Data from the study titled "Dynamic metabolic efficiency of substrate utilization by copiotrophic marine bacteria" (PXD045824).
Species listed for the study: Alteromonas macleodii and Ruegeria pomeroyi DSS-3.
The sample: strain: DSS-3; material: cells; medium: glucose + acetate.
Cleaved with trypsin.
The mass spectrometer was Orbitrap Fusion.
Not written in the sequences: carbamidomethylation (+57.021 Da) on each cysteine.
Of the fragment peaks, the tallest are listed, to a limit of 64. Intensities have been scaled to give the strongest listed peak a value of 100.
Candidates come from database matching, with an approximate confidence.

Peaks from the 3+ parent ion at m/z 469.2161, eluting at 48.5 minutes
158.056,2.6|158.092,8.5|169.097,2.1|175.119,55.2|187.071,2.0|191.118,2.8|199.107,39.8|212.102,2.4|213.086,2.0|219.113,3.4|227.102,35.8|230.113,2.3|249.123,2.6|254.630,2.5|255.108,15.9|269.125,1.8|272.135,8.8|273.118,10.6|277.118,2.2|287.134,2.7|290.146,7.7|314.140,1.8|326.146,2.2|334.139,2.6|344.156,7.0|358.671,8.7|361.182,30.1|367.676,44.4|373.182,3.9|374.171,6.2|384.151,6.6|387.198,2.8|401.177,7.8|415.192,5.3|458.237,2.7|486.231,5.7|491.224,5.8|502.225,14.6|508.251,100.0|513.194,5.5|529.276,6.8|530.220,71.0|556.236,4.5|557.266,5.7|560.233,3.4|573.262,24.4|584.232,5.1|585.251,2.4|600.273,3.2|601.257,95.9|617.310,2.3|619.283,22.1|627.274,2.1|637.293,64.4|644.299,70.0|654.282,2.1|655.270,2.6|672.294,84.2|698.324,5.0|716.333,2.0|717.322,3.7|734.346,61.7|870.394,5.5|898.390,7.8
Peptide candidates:
* DREEAAPEFADR [confident]
Modified residues: none | Formula: C58H88N18O23 | Monoisotopic mass: 1404.6270 Da | Bond coverage: 10 of 11 | Protein match: Small ribosomal subunit protein uS5 (rpsE, Q5LW41) | Species: Ruegeria pomeroyi
Marked peaks: y4+ 508.251, b5+ 601.257, b6+ 672.294, b4+ 530.220, a6+ 644.299, y5+ 637.293, y6+ 734.346, y1+ 175.119, y6++ 367.676, internal-PE-CO 199.107, internal-PE 227.102, y3+ 361.182, a5+ 573.262, y5-H2O+ 619.283, b2-NH3+ 255.108, a4+ 502.225, y2-NH3+ 273.118, b2+ 272.135, y6-H2O++ 358.671, y1-NH3+ 158.092, b8+ 898.390, b3+ 401.177, y2+ 290.146, y3-NH3+ 344.156, b3-NH3+ 384.151, internal-PEF 374.171, y4-NH3+ 491.224, internal-REEA 486.231, b4-NH3+ 513.194, a8+ 870.394, internal-REE 415.192, b5-NH3+ 584.232, a3+ 373.182, y6-NH3+ 717.322, internal-FA 219.113, internal-PEFAD 560.233, internal-FA-CO 191.118, b6-NH3+ 655.270, internal-FAD 334.139, internal-EF-CO 249.123, y4++ 254.630, internal-EF 277.118, internal-AP 169.097, b6-H2O+ 654.282, internal-AD 187.071, y6-H2O+ 716.333